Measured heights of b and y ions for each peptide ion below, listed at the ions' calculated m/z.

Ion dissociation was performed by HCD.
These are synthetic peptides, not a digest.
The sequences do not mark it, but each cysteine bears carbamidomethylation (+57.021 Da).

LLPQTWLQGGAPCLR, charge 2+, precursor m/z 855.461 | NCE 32
730.366,100.0 y7
858.425,96.6 y8
742.377,83.3 y13 2+
971.509,74.4 y9
1258.636,66.6 y11
545.286,53.8 y4
1157.588,51.8 y10
1483.747,26.7 y13
673.345,20.8 y6
175.119,10.4 y1
616.324,10.0 y5
227.175,9.2 b2
288.203,9.2 y2
1386.695,7.8 y12
739.414,4.6 b6
798.919,4.2 y14 2+
448.234,2.9 y3
693.851,2.6 y12 2+
852.498,2.2 b7
553.334,2.0 b5
486.258,2.0 y9 2+
579.298,0.8 y10 2+
429.716,0.7 y8 2+

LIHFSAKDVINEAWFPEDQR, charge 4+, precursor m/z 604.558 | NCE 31
644.300,100.0 y5
303.178,41.4 y2
322.654,40.7 y5 2+
719.888,15.7 b13 2+
791.368,14.7 y6
547.247,12.6 y4
364.234,10.4 b3
418.204,7.5 y3
684.370,6.9 b12 2+
396.188,6.2 y6 2+
977.448,6.1 y7
619.848,4.1 b11 2+
1011.562,3.9 b9
812.928,3.8 b14 2+
511.303,3.6 b4
175.119,3.5 y1
1124.646,3.3 b10
598.335,2.9 b5
1438.769,2.9 b13
669.372,2.8 b6
912.494,2.3 b8
506.285,2.0 b9 2+
542.288,1.4 b14 3+
456.751,1.2 b8 2+
227.175,1.1 b2
797.467,1.0 b7
886.462,0.9 b15 2+
413.568,0.8 b11 3+
456.582,0.5 b12 3+

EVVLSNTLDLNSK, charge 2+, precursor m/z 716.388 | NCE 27
991.505,100.0 y9
1104.589,63.4 y10
229.118,61.2 b2
328.187,47.0 b3
904.473,34.8 y8
1203.658,31.6 y11
576.299,17.1 y5
790.430,16.7 y7
689.383,15.8 y6
348.188,12.0 y3
602.333,11.4 y11 2+
461.272,10.8 y4
441.271,8.8 b4
552.798,8.4 y10 2+
234.145,6.1 y2
528.303,3.3 b5
743.393,2.9 b7
147.113,2.6 y1
971.504,1.4 b9
496.256,1.3 y9 2+
856.477,1.1 b8
642.346,0.9 b6
651.867,0.6 y12 2+

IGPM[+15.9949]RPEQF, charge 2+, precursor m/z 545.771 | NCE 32
460.718,100.0 y7 2+
977.451,56.1 y8
489.229,45.3 y8 2+
920.429,24.2 y7
166.086,19.6 y1
676.341,16.1 y5
823.377,15.1 y6
171.113,13.5 b2
463.232,13.2 b8 2+
520.240,10.8 y4
797.397,9.7 b7
294.145,7.0 y2
571.302,6.7 b5
925.456,5.0 b8
399.202,3.0 b7 2+
415.201,2.4 b4
268.166,1.5 b3
668.355,1.0 b6
286.155,0.9 b5 2+

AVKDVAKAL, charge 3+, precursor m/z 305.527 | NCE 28
414.235,100.0 b4
402.271,96.8 y4
331.234,94.1 y3
372.734,79.5 y7 2+
616.366,71.1 y6
132.102,46.6 y1
203.139,39.7 y2
171.113,29.1 b2
501.340,22.9 y5
513.303,21.2 b5
422.269,17.2 y8 2+
299.208,16.3 b3
744.461,14.6 y7
207.621,12.2 b4 2+
356.721,5.8 b7 2+
584.340,4.8 b6
251.173,4.8 y5 2+
712.435,3.8 b7
201.639,2.9 y4 2+
392.240,2.0 b8 2+

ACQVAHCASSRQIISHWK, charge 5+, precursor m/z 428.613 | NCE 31
333.192,100.0 y2
557.283,81.5 y4
736.875,77.9 y12 2+
147.113,64.8 y1
537.272,62.3 y13 3+
621.341,41.4 y10 2+
656.860,38.5 y11 2+
232.075,36.5 b2
560.951,29.6 y14 3+
470.251,23.7 y3
670.367,17.5 y5
459.202,13.8 b4
491.586,12.0 y12 3+
577.825,11.8 y9 2+
805.404,11.7 y13 2+
593.974,11.3 y15 3+
392.229,4.7 y6 2+
279.145,4.4 y4 2+
235.629,4.1 y3 2+
360.134,3.8 b3